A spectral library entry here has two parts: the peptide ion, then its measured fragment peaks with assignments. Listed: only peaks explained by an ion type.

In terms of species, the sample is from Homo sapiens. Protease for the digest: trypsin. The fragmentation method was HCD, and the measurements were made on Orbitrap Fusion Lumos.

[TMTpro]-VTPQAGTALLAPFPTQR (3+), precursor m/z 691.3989
{404.283, 11} (b1);{484.251, 11} (y4-NH3);{501.278, 20} (y4);{505.331, 52} (b2);{730.442, 34} (b4)
{745.399, 100} (y6);{801.479, 12} (b5);{816.436, 48} (y7);{929.519, 32} (y8);{1030.585, 10} (b8)
{1042.603, 15} (y9)
ID confidence: 99%

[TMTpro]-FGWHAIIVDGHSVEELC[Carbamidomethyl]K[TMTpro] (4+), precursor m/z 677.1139
{110.071, 56} (Imm-H);{120.081, 16} (Imm-F);{305.214, 11} (cleaved tag);{306.179, 8} (y2++);{416.725, 92} (b4++)
{451.320, 50} (y1);{452.244, 100} (b5++);{508.786, 46} (b6++);{513.279, 15} (b11+++);{542.290, 29} (b12+++)
{565.328, 20} (b7++);{611.351, 78} (y2);{618.327, 12} (b14+++);{661.341, 14} (b15+++);{667.389, 20} (a3)
{672.375, 14} (b9++);{695.384, 52} (b3);{700.885, 18} (b10++);{724.435, 33} (y3);{845.444, 12} (y12++)
{853.475, 25} (y4);{901.986, 8} (y13++);{982.519, 37} (y5);{991.509, 8} (b15++);{1081.587, 13} (y6)
{1168.620, 17} (y7)
ID confidence: 99%

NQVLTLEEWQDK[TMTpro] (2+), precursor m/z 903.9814
{226.082, 26} (b2-NH3);{243.109, 100} (b2);{305.214, 10} (cleaved tag);{325.151, 13} (b3-NH3);{342.177, 68} (b3)
{451.320, 52} (y1);{455.261, 8} (b4);{538.300, 13} (b5-H2O);{556.308, 8} (b5);{566.347, 39} (y2)
{677.378, 8} (y3-NH3);{694.405, 35} (y3);{880.484, 38} (y4);{991.515, 7} (y5-H2O);{1009.525, 28} (y5)
{1120.557, 10} (y6-H2O);{1138.567, 41} (y6);{1251.652, 22} (y7);{1352.699, 33} (y8);{1465.779, 24} (y9)
ID confidence: 99%